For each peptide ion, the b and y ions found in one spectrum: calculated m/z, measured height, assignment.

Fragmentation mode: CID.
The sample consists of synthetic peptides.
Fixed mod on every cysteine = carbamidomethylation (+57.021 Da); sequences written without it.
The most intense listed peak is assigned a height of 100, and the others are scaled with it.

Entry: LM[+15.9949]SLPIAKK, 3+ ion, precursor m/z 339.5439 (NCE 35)
147.1128 / 8 "y1"
230.1681 / 1 "y4^2+"
261.1267 / 13 "b2"
275.2078 / 5 "y2"
278.6945 / 50 "y5^2+"
335.2365 / 1 "y6^2+"
346.2449 / 50 "y3"
348.1588 / 5 "b3"
378.7525 / 100 "y7^2+"
435.7595 / 1 "b8^2+"
452.2702 / 66 "y8^2+"
459.3289 / 22 "y4"
461.2428 / 43 "b4"
556.3817 / 36 "y5"
558.2956 / 25 "b5"
669.4658 / 1 "y6"
671.3796 / 2 "b6"
742.4167 / 1 "b7"
756.4978 / 1 "y7"

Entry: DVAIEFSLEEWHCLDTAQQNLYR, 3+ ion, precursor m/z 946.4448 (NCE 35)
283.1583 / 1 "y4^2+"
286.1397 / 4 "b3"
338.1823 / 10 "y2"
347.1876 / 1 "y5^2+"
399.2238 / 12 "b4"
446.7354 / 1 "y7^2+"
451.2664 / 8 "y3"
497.2592 / 7 "y8^2+"
528.2664 / 12 "b5"
554.7727 / 2 "y9^2+"
565.3093 / 20 "y4"
675.3348 / 12 "b6"
691.3301 / 12 "y11^2+"
693.3679 / 32 "y5"
759.8596 / 18 "y12^2+"
762.3668 / 9 "b7"
808.8561 / 20 "b13^2+"
821.4265 / 40 "y6"
852.8992 / 29 "y13^2+"
865.3981 / 14 "b14^2+"
892.4636 / 39 "y7"
917.4205 / 39 "y14^2+"
922.9116 / 30 "b15^2+"
973.4355 / 37 "b16^2+"
981.9418 / 19 "y15^2+"
993.5112 / 15 "y8"
1004.4935 / 11 "b9"
1008.9540 / 11 "b17^2+"
1072.9833 / 10 "b18^2+"
1081.9999 / 30 "y17^2+"
1108.5382 / 21 "y9"
1133.5361 / 15 "b10"
1137.0126 / 24 "b19^2+"
1155.5341 / 61 "y18^2+"
1194.0341 / 13 "b20^2+"
1220.0553 / 100 "y19^2+"
1221.6222 / 17 "y10"
1250.5760 / 67 "b21^2+"
1276.5974 / 30 "y20^2+"
1312.1160 / 23 "y21^2+"
1319.6154 / 14 "b11"
1332.1078 / 33 "b22^2+"
1361.6501 / 7 "y22^2+"
1381.6528 / 2 "y11"
1456.6743 / 6 "b12"
1616.7050 / 2 "b13"
1704.7911 / 1 "y13"
1844.8159 / 3 "b15"
1945.8636 / 2 "b16"

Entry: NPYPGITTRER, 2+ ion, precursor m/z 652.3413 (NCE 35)
212.1030 / 5 "b2"
304.1616 / 3 "y2"
375.1663 / 35 "b3"
388.2247 / 1 "y6^2+"
416.7354 / 4 "y7^2+"
460.2627 / 1 "y3"
465.2618 / 80 "y8^2+"
472.2191 / 1 "b4"
529.2405 / 5 "b5"
546.7935 / 100 "y9^2+"
561.3104 / 4 "y4"
565.2855 / 3 "b10^2+"
595.3198 / 51 "y10^2+"
662.3580 / 6 "y5"
743.3723 / 1 "b7"
775.4421 / 2 "y6"
832.4636 / 8 "y7"
844.4199 / 1 "b8"
929.5163 / 94 "y8"
1000.5211 / 4 "b9"
1092.5796 / 6 "y9"
1129.5636 / 34 "b10"
1189.6324 / 1 "y10"

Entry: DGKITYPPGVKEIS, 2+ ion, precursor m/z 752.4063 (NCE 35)
219.1339 / 1 "y2"
301.1506 / 4 "b3"
348.1765 / 1 "y3"
365.2107 / 1 "y7^2+"
388.2029 / 1 "b7^2+"
414.2347 / 10 "b4"
465.2400 / 2 "b9^2+"
476.2715 / 6 "y4"
495.2687 / 2 "y9^2+"
515.2824 / 8 "b5"
575.3399 / 3 "y5"
602.3346 / 4 "y11^2+"
632.3614 / 7 "y6"
643.3430 / 26 "b12^2+"
666.3821 / 7 "y12^2+"
678.3457 / 58 "b6"
694.8928 / 78 "y13^2+"
699.8850 / 92 "b13^2+"
729.4141 / 19 "y7"
775.3985 / 4 "b7"
826.4669 / 100 "y8"
872.4512 / 5 "b8"
929.4727 / 5 "b9"
989.5302 / 15 "y9"
1028.5411 / 11 "b10"
1090.5779 / 15 "y10"
1156.6361 / 4 "b11"
1203.6620 / 7 "y11"
1285.6787 / 1 "b12"
1388.7784 / 1 "y13"

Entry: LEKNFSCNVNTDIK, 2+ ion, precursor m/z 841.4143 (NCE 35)
243.1339 / 1 "b2"
260.1969 / 18 "y2"
371.2289 / 3 "b3"
375.2238 / 6 "y3"
402.2165 / 3 "y7^2+"
440.2051 / 1 "b7^2+"
476.2715 / 9 "y4"
482.2318 / 1 "y8^2+"
485.2718 / 13 "b4"
497.2266 / 1 "b8^2+"
590.3144 / 26 "y5"
599.2820 / 1 "y10^2+"
632.3402 / 22 "b5"
654.3061 / 2 "b11^2+"
656.3035 / 2 "y11^2+"
689.3828 / 9 "y6"
711.8195 / 25 "b12^2+"
719.3723 / 12 "b6"
720.3510 / 100 "y12^2+"
768.3616 / 11 "b13^2+"
784.8723 / 16 "y13^2+"
803.4258 / 13 "y7"
879.4029 / 3 "b7"
963.4564 / 23 "y8"
993.4459 / 6 "b8"
1050.4884 / 67 "y9"
1092.5143 / 17 "b9"
1197.5569 / 37 "y10"
1206.5571 / 10 "b10"
1307.6049 / 5 "b11"
1311.5997 / 59 "y11"
1422.6318 / 65 "b12"
1439.6947 / 3 "y12"
1535.7158 / 9 "b13"